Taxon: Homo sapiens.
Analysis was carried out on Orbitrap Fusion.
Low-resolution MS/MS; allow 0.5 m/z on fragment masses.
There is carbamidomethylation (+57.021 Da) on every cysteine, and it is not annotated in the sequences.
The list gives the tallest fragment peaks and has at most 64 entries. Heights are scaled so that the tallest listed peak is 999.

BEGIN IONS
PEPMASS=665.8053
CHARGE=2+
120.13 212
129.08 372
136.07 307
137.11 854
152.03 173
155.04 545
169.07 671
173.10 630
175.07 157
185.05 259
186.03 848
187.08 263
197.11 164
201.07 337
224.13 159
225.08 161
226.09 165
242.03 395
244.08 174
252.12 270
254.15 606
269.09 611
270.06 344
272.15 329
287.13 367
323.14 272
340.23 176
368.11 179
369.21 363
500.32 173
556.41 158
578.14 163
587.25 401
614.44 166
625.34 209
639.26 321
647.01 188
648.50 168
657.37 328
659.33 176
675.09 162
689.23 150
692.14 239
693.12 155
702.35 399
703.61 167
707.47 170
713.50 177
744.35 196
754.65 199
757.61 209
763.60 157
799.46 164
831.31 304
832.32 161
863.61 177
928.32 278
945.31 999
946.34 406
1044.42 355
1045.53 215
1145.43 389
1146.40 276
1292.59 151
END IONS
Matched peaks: 945.31 y8, 137.11 y1-H2O, 186.03 b2, 169.07 b2-NH3, 269.09 b3-H2O, 254.15 y2, 155.04 y1, 946.34 y8 M+1, 587.25 y5, 702.35 y6, 1145.43 y10, 287.13 b3, 369.21 y3, 1044.42 y9, 831.31 y7, 928.32 y8-NH3, 1146.40 y10 M+1, 1045.53 y9 M+1, 744.35 b7, 368.11 b4-H2O, 500.32 y4 or b5, 832.32 y7 M+1
Best candidate: GQTVNEDSMDVK[Label:13C(6)15N(2)] (prob. 99%)
PTMs: a heavy SILAC label on K12
Formula: C46[13C]6H87N13[15N]2O23S
Calculated mass: 1329.5962 Da
Share of listed intensity explained: 50%
Source protein: Sex comb on midleg-like protein 2 (SCML2, Q9UQR0)